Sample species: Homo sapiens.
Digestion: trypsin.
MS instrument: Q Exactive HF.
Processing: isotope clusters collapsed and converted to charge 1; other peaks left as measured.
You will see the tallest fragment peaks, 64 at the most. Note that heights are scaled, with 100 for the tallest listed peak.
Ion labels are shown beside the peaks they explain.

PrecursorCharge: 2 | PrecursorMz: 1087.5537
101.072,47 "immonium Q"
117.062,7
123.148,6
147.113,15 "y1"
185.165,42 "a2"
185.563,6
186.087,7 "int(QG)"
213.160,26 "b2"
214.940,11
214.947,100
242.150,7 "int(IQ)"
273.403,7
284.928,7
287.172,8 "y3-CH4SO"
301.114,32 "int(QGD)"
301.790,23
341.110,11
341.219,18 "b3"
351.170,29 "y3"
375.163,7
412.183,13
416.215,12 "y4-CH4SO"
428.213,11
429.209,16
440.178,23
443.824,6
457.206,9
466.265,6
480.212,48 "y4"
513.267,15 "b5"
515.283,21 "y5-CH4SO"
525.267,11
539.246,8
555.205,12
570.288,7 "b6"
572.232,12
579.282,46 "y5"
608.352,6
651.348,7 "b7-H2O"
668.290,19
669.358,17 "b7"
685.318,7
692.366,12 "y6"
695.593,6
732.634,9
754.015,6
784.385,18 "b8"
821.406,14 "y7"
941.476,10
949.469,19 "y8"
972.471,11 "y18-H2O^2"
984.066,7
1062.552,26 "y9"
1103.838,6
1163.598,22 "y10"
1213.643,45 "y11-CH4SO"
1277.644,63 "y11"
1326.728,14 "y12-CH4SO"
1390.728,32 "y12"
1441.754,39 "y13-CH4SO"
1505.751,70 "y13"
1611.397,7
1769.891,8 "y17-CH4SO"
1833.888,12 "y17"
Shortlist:
1. VIQGDGVDINTLQEIVEGM[Oxidation]K (99%)
Modifications: oxidation on M19
Molecular formula: C92H156N24O34S
Theoretical neutral mass: 2173.0936 Da
Precursor mass error: -0.4 ppm
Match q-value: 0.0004
From protein: Nicotinamide phosphoribosyltransferase (NAMPT, P43490)
Location: 350-369